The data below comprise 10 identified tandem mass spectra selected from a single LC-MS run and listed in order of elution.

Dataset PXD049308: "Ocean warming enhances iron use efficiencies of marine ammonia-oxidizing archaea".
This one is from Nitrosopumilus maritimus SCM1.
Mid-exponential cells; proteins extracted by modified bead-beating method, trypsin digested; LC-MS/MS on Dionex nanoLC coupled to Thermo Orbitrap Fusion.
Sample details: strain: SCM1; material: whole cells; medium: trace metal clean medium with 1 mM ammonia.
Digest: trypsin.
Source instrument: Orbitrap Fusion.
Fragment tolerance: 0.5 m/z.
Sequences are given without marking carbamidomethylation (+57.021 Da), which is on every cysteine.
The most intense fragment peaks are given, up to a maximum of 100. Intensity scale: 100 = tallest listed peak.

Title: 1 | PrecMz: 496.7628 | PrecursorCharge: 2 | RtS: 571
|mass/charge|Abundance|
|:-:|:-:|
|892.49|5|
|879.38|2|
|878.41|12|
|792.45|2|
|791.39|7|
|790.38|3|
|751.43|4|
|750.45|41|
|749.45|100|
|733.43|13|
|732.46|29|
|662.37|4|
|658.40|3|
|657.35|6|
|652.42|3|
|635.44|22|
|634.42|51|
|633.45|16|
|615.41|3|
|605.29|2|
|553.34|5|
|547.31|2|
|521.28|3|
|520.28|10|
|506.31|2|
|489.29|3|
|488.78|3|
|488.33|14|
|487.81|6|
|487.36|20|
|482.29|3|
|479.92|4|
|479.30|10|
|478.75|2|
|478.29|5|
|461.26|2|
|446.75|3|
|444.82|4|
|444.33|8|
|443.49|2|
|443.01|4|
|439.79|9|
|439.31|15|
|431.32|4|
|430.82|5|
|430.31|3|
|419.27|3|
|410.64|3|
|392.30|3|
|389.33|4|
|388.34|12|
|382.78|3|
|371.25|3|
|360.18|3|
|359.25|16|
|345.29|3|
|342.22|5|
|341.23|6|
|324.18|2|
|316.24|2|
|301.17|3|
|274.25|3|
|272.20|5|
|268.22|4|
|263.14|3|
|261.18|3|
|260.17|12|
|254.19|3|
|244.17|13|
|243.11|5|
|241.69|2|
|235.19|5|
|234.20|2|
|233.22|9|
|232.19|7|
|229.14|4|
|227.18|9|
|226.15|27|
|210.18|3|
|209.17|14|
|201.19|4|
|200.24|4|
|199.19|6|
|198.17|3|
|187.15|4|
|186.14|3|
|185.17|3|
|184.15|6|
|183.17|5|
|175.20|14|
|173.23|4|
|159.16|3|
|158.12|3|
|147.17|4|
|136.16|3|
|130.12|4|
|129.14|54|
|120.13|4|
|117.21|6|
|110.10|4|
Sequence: DKDFVNVR (99%)
Modified residues: none
Explained intensity: 49%
Protein match: Tetratricopeptide TPR_2 repeat protein (Nmar_0681, A9A488)
Protein's organism: Nitrosopumilus maritimus
Matched peaks: 749.45 -> y6, 634.42 -> y5, 750.45 -> y6 M+1, 732.46 -> y6-NH3, 226.15 -> b2-H2O, 635.44 -> y5 M+1, 487.36 -> y4, 359.25 -> b3, 439.31 -> y7++, 175.20 -> y1, 244.17 -> b2, 733.43 -> y6-NH3 M+1, 388.34 -> y3, 341.23 -> b3-H2O, 389.33 -> y3 M+1, 120.13 -> immonium F, 274.25 -> y2, 371.25 -> y3-NH3, 360.18 -> b3 M+1, 158.12 -> y1-NH3, 605.29 -> b5, 506.31 -> b4

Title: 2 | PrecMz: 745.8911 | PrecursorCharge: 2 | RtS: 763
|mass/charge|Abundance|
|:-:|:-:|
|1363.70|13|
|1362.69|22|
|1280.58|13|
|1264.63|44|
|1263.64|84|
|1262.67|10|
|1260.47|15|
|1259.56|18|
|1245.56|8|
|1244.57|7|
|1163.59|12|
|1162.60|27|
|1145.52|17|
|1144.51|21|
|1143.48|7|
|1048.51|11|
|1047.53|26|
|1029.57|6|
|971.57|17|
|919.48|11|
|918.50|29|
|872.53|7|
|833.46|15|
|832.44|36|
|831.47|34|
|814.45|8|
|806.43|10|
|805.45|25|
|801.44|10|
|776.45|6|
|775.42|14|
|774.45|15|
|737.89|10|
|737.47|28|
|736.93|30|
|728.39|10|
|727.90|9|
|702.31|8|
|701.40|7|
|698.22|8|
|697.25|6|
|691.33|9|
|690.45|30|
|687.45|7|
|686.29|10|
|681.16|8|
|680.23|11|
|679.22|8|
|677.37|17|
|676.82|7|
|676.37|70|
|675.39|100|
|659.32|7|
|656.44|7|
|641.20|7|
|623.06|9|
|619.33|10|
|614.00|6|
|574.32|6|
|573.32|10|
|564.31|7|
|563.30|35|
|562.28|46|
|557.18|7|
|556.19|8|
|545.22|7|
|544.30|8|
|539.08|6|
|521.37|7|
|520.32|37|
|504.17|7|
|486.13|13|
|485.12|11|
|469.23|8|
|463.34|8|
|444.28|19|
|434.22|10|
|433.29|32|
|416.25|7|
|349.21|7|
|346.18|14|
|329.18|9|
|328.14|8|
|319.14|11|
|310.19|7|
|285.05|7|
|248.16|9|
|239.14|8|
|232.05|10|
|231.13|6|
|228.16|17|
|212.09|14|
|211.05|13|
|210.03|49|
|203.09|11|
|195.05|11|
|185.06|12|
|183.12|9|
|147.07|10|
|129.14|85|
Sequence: KVTDEIDAVGNTTK (99%)
Modified residues: none
Explained intensity: 41%
Protein match: K(+)-insensitive pyrophosphate-energized proton pump (hppA, A9A1E8)
Protein's organism: Nitrosopumilus maritimus
Matched peaks: 129.14 -> y1-H2O, 1263.64 -> y12, 1264.63 -> y12 M+1, 520.32 -> y5, 736.93 -> p-H2O++, 690.45 -> y7, 918.50 -> y9, 1162.60 -> y11, 1047.53 -> y10, 805.45 -> y8, 1362.69 -> y13, 444.28 -> b4, 228.16 -> b2, 971.57 -> b9, 1363.70 -> y13 M+1, 1163.59 -> y11 M+1, 1048.51 -> y10 M+1, 919.48 -> y9 M+1, 619.33 -> y6, 686.29 -> b6, 801.44 -> b7, 806.43 -> y8 M+1, 573.32 -> b5, 147.07 -> y1, 691.33 -> y7 M+1, 248.16 -> y2, 329.18 -> b3, 463.34 -> y4, 556.19 -> b5-NH3, 349.21 -> y3, 872.53 -> b8, 521.37 -> y5 M+1, 416.25 -> a4, 231.13 -> y2-NH3, 1029.57 -> y10-H2O

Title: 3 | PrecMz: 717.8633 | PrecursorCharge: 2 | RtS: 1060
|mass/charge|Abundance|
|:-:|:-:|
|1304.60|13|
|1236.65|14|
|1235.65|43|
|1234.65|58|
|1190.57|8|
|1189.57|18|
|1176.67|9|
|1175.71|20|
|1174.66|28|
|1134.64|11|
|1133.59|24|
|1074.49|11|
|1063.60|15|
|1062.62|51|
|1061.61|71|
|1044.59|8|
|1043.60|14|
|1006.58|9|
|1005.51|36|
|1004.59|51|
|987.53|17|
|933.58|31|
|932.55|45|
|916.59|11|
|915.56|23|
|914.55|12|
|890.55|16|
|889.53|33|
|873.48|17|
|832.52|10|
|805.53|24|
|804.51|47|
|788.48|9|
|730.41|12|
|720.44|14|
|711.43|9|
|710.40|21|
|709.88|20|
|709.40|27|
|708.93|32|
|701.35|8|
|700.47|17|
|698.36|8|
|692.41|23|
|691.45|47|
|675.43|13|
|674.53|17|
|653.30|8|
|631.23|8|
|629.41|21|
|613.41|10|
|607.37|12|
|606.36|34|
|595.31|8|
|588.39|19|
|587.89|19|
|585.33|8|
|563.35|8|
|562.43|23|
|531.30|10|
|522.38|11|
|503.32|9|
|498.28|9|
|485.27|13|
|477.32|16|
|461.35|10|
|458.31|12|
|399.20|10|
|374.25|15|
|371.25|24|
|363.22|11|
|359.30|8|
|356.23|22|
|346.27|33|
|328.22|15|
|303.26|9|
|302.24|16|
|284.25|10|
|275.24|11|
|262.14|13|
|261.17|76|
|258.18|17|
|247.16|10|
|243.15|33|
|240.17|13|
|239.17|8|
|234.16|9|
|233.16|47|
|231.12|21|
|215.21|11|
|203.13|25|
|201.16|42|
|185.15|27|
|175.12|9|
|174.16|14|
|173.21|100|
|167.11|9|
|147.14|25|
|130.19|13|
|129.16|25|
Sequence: EMIEQIETDAKK (99%)
Modified residues: none
Explained intensity: 44%
Protein match: Ribosomal protein L7Ae/L30e/S12e/Gadd45 (Nmar_0352, A9A464)
Protein's organism: Nitrosopumilus maritimus
Matched peaks: 261.17 -> b2, 1061.61 -> y9, 1062.62 -> y9 M+1, 804.51 -> y7, 691.45 -> y6, 233.16 -> a2, 932.55 -> y8, 346.27 -> y3 or a3, 243.15 -> b2-H2O, 708.93 -> p-H2O++, 933.58 -> y8 M+1, 1174.66 -> y10, 147.14 -> y1, 129.16 -> y1-H2O, 805.53 -> y7 M+1, 915.56 -> y8-NH3, 692.41 -> y6 M+1, 562.43 -> y5, 356.23 -> b3-H2O, 1175.71 -> y10 M+1, 587.89 -> y10++, 258.18 -> y2-NH3, 873.48 -> b7, 374.25 -> b3, 1043.60 -> y9-H2O, 485.27 -> b4-H2O, 914.55 -> y8-H2O, 275.24 -> y2, 916.59 -> y8-NH3 M+1, 531.30 -> y9++, 461.35 -> y4, 613.41 -> b5-H2O, 503.32 -> b4, 563.35 -> y5 M+1, 631.23 -> b5

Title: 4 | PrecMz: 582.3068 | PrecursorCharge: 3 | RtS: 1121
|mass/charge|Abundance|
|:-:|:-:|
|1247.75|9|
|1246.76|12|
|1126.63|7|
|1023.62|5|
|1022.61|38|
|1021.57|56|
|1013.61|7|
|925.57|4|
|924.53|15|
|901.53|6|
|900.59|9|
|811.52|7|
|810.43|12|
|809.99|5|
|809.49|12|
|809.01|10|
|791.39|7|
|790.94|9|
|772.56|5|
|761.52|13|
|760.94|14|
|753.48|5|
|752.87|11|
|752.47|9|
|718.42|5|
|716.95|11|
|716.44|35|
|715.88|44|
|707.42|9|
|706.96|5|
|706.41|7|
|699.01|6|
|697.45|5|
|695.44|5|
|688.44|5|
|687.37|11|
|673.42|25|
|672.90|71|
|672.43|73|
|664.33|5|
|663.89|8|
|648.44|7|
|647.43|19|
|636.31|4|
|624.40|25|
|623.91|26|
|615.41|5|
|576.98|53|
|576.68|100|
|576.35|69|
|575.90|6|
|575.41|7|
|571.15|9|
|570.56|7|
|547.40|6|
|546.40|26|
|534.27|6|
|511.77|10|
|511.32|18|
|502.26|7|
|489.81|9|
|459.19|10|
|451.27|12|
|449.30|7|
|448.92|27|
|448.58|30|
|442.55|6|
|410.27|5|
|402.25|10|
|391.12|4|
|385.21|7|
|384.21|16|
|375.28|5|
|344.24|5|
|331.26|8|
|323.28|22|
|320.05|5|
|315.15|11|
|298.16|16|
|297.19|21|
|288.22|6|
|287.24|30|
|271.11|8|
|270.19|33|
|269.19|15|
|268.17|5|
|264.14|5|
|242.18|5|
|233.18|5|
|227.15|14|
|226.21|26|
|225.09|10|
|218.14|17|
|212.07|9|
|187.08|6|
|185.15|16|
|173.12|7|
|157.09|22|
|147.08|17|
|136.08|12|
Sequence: QWSPPKPNYTSGALAK (99%)
Modified residues: none
Explained intensity: 44%
Protein match: Dihydroxy-acid dehydratase (ilvD, A9A271)
Protein's organism: Nitrosopumilus maritimus
Matched peaks: 576.68 -> p-H2O+++, 672.43 -> y13++ or b12++, 1021.57 -> y10, 715.88 -> y14++, 1022.61 -> y10 M+1, 287.24 -> a2, 448.92 -> y13+++, 546.40 -> y6, 623.91 -> y12++, 297.19 -> b2-H2O, 647.43 -> y7, 511.32 -> y10++, 218.14 -> y2, 147.08 -> y1, 924.53 -> y9, 1246.76 -> y12, 810.43 -> y8, 136.08 -> immonium Y, 315.15 -> b2, 459.19 -> y5 or b8-H2O++, 809.01 -> y15++, 402.25 -> b3 or y4, 790.94 -> b15-H2O++, 1247.75 -> y12 M+1, 331.26 -> y3, 648.44 -> y7 M+1, 811.52 -> y8 M+1, 575.41 -> y11++, 706.41 -> b6-H2O, 547.40 -> y6 M+1, 706.96 -> y14-H2O++, 925.57 -> y9 M+1

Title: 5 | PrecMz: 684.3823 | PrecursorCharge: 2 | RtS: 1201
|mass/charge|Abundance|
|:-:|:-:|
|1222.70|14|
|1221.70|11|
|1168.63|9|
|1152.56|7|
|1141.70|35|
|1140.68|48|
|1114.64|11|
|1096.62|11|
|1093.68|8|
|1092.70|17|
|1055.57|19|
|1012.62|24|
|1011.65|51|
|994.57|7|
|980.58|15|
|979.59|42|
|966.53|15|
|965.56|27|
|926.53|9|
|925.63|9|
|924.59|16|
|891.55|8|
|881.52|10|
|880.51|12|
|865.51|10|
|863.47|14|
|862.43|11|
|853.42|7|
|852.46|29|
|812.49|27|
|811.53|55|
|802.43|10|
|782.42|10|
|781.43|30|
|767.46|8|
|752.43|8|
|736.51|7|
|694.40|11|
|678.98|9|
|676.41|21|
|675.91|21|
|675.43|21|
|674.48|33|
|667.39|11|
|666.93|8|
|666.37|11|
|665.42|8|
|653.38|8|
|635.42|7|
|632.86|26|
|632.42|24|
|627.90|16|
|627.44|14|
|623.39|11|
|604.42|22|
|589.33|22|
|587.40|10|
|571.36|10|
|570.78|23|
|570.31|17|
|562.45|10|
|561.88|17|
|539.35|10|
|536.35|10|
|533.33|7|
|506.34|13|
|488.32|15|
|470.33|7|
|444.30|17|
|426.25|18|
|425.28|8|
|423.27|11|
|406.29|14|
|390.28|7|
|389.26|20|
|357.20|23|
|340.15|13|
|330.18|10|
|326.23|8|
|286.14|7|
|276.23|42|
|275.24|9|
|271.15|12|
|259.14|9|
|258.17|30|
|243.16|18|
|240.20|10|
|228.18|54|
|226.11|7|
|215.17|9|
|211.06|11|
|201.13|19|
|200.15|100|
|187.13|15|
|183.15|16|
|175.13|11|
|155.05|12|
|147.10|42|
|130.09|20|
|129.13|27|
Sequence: NLESLHSVVIEK (99%)
Modified residues: none
Explained intensity: 57%
Protein match: Transcriptional regulator, AsnC family (Nmar_0383, A9A580)
Protein's organism: Nitrosopumilus maritimus
Matched peaks: 200.15 -> a2, 811.53 -> y7, 228.18 -> b2, 1011.65 -> y9, 1140.68 -> y10, 276.23 -> y2, 147.10 -> y1, 979.59 -> b9, 1141.70 -> y10 M+1, 674.48 -> y6, 258.17 -> y2-H2O, 781.43 -> b7, 812.49 -> y7 M+1, 129.13 -> y1-H2O, 1012.62 -> y9 M+1, 357.20 -> b3, 676.41 -> b6-H2O, 389.26 -> y3, 426.25 -> b4-H2O, 444.30 -> b4, 1092.70 -> b10, 924.59 -> y8, 980.58 -> b9 M+1, 488.32 -> y4, 863.47 -> b8-NH3, 406.29 -> y7++, 627.44 -> y11++, 340.15 -> b3-NH3, 506.34 -> y9++, 880.51 -> b8, 694.40 -> b6, 862.43 -> b8-H2O, 1221.70 -> b11, 211.06 -> b2-NH3, 539.35 -> b5-H2O, 587.40 -> y5, 782.42 -> b7 M+1, 925.63 -> y8 M+1, 1093.68 -> b10 M+1, 390.28 -> y3 M+1, 994.57 -> y9-NH3, 470.33 -> y4-H2O

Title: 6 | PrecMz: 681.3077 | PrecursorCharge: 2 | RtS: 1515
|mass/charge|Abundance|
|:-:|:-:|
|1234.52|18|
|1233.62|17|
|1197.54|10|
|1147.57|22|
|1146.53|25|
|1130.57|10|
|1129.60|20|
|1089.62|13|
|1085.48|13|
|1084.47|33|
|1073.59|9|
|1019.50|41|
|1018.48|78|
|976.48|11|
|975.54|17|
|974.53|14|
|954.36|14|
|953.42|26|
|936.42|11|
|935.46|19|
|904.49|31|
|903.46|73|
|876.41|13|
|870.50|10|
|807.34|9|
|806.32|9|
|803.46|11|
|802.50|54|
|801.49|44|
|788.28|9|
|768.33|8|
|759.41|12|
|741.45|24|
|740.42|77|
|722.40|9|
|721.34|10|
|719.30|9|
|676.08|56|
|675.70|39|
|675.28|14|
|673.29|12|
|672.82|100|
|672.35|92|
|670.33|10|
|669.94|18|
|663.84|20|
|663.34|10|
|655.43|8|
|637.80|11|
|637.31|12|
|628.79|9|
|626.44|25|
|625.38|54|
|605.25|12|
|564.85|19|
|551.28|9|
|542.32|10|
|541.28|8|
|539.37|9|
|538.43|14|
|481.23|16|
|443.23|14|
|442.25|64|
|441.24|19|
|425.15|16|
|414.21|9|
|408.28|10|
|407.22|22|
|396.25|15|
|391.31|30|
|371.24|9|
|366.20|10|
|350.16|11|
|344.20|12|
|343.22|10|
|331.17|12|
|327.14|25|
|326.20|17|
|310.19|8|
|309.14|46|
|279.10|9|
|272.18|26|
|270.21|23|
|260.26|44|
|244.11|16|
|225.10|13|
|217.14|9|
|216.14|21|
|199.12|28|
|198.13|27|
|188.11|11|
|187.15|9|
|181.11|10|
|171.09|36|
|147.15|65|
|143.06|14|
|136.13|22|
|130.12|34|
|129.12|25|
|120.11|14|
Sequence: QSQDYDSFMIK (99%)
Modified residues: none
Explained intensity: 52%
Protein match: Peptidase S8 and S53 subtilisin kexin sedolisin (Nmar_1545, A9A4Y7)
Protein's organism: Nitrosopumilus maritimus
Matched peaks: 672.35 -> p-H2O++, 1018.48 -> y8, 740.42 -> y6, 903.46 -> y7, 147.15 -> y1, 442.25 -> b4-NH3, 625.38 -> y5, 260.26 -> y2, 1019.50 -> y8 M+1, 130.12 -> y1-NH3, 1084.47 -> b9-H2O, 904.49 -> y7 M+1, 391.31 -> y3, 199.12 -> b2-NH3, 198.13 -> b2-H2O, 953.42 -> b8-H2O, 1146.53 -> y9, 626.44 -> y5 M+1, 327.14 -> b3-NH3, 129.12 -> y1-H2O, 741.45 -> y6 M+1, 136.13 -> immonium Y, 1147.57 -> y9 M+1, 216.14 -> b2, 441.24 -> b4-H2O, 1233.62 -> y10, 326.20 -> b3-H2O, 538.43 -> y4, 120.11 -> immonium F, 443.23 -> b4-NH3 M+1, 1085.48 -> b9-H2O M+1, 344.20 -> b3, 605.25 -> b5-NH3, 188.11 -> a2, 1197.54 -> b10-H2O, 807.34 -> b7-NH3, 806.32 -> b7-H2O, 719.30 -> b6-H2O

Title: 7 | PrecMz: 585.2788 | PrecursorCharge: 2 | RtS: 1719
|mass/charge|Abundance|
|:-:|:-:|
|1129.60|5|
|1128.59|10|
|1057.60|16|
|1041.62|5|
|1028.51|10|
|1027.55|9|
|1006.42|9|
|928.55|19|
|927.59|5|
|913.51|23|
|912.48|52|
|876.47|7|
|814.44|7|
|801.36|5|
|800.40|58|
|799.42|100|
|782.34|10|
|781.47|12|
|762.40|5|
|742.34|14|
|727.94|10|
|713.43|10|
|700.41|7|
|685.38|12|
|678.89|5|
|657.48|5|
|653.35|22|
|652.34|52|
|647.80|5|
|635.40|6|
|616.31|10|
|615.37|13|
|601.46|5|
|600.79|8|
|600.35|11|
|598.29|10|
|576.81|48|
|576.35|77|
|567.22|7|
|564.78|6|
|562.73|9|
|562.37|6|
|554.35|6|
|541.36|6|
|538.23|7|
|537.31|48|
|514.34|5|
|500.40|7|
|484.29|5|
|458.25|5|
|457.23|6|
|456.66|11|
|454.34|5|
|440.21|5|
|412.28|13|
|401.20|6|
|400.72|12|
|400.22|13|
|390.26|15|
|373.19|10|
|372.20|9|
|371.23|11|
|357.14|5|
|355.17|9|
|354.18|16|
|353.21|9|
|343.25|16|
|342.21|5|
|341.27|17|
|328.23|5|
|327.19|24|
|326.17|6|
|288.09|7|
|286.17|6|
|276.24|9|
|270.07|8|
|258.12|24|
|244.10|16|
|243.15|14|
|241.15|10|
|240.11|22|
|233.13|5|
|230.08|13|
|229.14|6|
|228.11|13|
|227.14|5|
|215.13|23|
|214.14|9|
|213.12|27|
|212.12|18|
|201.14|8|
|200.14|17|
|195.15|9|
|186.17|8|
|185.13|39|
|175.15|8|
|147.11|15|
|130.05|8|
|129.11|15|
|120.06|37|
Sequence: QELFDFNEK (99%)
Modified residues: none
Explained intensity: 50%
Protein match: Uncharacterized protein (Nmar_1758, A9A3V4)
Protein's organism: Nitrosopumilus maritimus
Matched peaks: 799.42 -> y6, 576.35 -> p-H2O++, 800.40 -> y6 M+1, 652.34 -> y5, 912.48 -> y7, 537.31 -> y4, 120.06 -> immonium F, 258.12 -> b2, 913.51 -> y7 M+1, 240.11 -> b2-H2O, 653.35 -> y5 M+1, 354.18 -> b3-NH3, 343.25 -> a3, 129.11 -> y1-H2O, 390.26 -> y3, 147.11 -> y1, 230.08 -> a2, 615.37 -> b5-H2O, 400.22 -> y6++, 371.23 -> b3, 373.19 -> y3-NH3, 276.24 -> y2, 353.21 -> b3-H2O, 1006.42 -> b8-NH3, 876.47 -> b7-H2O, 500.40 -> b4-H2O, 538.23 -> y4 M+1, 635.40 -> y5-NH3, 1041.62 -> y8, 762.40 -> b6-H2O

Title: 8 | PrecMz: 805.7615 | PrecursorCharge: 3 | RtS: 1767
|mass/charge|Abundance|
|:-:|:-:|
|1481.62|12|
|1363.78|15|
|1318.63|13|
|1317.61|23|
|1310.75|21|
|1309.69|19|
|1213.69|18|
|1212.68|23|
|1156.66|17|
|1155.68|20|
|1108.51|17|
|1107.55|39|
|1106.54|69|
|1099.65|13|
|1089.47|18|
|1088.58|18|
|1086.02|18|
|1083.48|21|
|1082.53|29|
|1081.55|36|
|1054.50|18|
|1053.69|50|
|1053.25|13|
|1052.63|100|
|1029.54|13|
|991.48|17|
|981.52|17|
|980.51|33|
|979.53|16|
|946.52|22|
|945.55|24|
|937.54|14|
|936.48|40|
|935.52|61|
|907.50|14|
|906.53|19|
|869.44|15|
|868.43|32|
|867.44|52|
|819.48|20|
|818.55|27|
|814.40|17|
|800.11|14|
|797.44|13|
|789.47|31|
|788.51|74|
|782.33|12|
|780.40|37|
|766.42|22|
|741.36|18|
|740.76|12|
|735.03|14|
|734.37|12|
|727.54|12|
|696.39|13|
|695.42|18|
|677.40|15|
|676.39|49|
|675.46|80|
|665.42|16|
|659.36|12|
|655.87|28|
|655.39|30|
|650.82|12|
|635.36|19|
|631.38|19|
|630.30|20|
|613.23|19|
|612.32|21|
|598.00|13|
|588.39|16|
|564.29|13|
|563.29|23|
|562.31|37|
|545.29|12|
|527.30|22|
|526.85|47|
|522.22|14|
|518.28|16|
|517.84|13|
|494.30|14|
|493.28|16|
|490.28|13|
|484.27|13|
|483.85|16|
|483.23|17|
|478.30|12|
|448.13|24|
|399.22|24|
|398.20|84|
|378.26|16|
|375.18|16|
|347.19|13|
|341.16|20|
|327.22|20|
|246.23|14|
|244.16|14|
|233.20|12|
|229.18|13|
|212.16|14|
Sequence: LTDKCDLVFTAVPHGTATEIVK (90%)
Modified residues: only the fixed ones
Explained intensity: 10%
Protein match: Putative [LysW]-L-2-aminoadipate/[LysW]-L-glutamate phosphate reductase (lysY, A9A1K6)
Protein's organism: Nitrosopumilus maritimus
Matched peaks: 1052.63 -> y10, 526.85 -> y10++, 818.55 -> y8, 945.55 -> b8, 979.53 -> y18++, 1363.78 -> b12, 246.23 -> y2

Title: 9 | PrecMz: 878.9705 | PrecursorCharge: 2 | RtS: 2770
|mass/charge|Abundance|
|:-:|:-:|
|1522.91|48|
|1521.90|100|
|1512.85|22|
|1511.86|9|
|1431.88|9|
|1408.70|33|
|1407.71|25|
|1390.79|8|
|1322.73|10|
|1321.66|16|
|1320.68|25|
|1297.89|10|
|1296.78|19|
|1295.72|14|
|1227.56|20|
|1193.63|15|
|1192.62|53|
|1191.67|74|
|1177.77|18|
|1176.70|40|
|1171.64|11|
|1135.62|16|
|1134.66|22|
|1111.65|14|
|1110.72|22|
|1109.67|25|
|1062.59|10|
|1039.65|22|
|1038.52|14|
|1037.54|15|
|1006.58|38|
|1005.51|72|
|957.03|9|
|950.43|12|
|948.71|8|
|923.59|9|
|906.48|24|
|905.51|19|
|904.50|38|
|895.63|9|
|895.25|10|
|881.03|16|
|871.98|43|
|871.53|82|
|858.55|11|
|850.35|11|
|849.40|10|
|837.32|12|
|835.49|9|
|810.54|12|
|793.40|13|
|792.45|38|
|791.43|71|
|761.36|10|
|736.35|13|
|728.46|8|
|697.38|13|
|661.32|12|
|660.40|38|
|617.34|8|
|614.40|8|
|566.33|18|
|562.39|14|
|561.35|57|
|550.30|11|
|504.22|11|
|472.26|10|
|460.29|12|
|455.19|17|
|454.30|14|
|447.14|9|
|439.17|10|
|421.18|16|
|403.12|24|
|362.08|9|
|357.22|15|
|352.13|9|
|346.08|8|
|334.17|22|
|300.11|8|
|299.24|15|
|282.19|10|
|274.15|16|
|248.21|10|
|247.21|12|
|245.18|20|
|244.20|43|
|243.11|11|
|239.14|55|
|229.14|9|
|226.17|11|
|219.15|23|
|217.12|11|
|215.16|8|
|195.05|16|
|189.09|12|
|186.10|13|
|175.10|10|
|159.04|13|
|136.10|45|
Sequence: FVSEWADLLNQPIPK (90%)
Modified residues: none
Explained intensity: 9%
Protein match: DNA polymerase (Nmar_0948, A9A2D3)
Protein's organism: Nitrosopumilus maritimus
Matched peaks: 244.20 -> y2, 219.15 -> a2, 334.17 -> b3, 357.22 -> y3, 1037.54 -> y9, 454.30 -> y4, 159.04 -> immonium W, 247.21 -> b2, 226.17 -> y2-H2O, 229.14 -> b2-H2O, 835.49 -> b7

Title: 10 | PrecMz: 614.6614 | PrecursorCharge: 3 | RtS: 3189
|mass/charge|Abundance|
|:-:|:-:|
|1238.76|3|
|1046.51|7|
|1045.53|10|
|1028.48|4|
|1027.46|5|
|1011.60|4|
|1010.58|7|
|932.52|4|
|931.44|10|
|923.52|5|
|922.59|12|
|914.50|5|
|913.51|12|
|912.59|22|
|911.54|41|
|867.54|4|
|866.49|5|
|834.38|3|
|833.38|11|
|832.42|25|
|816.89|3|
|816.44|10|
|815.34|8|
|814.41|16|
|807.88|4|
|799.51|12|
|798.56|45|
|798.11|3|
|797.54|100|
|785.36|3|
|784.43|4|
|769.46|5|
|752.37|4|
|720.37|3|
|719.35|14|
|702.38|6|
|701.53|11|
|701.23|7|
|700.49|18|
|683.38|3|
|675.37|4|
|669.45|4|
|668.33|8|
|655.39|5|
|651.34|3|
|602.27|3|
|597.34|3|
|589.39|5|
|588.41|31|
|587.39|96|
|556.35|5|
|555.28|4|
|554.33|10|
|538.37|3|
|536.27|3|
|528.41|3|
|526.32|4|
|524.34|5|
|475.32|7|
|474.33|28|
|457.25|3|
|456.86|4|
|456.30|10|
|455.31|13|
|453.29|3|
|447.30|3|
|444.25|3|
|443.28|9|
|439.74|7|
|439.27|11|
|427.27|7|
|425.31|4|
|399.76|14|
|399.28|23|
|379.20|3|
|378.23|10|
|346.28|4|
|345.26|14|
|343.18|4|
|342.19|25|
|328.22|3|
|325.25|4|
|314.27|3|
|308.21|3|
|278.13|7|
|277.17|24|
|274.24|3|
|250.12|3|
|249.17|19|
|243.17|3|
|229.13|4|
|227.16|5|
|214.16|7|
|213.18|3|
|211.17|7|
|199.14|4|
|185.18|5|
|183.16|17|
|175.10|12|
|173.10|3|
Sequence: FETPEDLVNPILEAVR (99%)
Modified residues: none
Explained intensity: 56%
Protein match: Large ribosomal subunit protein eL8 (rpl7ae, A9A2Z3)
Protein's organism: Nitrosopumilus maritimus
Matched peaks: 797.54 -> y7, 587.39 -> y5, 911.54 -> y8, 588.41 -> y5 M+1, 474.33 -> y4, 832.42 -> b7, 277.17 -> b2, 399.28 -> y7++, 912.59 -> y8 M+1, 249.17 -> a2, 700.49 -> y6, 814.41 -> b7-H2O, 719.35 -> b6, 345.26 -> y3, 175.10 -> y1, 833.38 -> b7 M+1, 1045.53 -> b9, 378.23 -> b3, 931.44 -> b8, 815.34 -> b7-H2O M+1, 1046.51 -> b9 M+1, 1010.58 -> y9, 1011.60 -> y9 M+1, 932.52 -> b8 M+1, 720.37 -> b6 M+1, 1238.76 -> y11, 379.20 -> b3 M+1, 328.22 -> y3-NH3, 274.24 -> y2